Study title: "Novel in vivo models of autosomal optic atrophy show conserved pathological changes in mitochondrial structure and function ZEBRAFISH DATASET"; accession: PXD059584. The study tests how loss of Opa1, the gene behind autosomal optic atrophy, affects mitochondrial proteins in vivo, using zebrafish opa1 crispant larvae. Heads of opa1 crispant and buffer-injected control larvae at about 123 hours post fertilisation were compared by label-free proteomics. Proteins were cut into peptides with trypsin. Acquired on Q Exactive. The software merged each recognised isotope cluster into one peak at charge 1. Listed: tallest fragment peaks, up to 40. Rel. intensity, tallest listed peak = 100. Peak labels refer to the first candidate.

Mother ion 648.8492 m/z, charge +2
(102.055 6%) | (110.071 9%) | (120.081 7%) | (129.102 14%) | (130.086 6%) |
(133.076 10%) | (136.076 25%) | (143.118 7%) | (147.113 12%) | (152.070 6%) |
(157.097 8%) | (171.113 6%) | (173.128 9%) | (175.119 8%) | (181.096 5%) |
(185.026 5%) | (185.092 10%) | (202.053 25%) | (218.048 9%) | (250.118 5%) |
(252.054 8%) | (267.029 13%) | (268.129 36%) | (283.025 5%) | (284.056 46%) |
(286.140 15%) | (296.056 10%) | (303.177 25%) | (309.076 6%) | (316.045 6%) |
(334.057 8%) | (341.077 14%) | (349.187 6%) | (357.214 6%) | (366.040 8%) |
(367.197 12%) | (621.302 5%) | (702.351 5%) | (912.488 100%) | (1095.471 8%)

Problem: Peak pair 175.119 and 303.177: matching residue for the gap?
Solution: The gap is 128.058, which matches glutamine (Q), residue mass 128.059.

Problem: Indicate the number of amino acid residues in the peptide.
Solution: 12 residues long.

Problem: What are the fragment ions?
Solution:
  143.12 internal-VA-CO
  157.10 a2+
  171.11 internal-VA
  175.12 y1+
  185.09 b2+
  268.13 b3-H2O+
  286.14 b3+
  303.18 y2+
  367.20 b4-H2O+
  702.35 y6+
  912.49 y8+

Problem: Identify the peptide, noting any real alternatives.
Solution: SPTVPLNVADQR
Confidence in the match: firm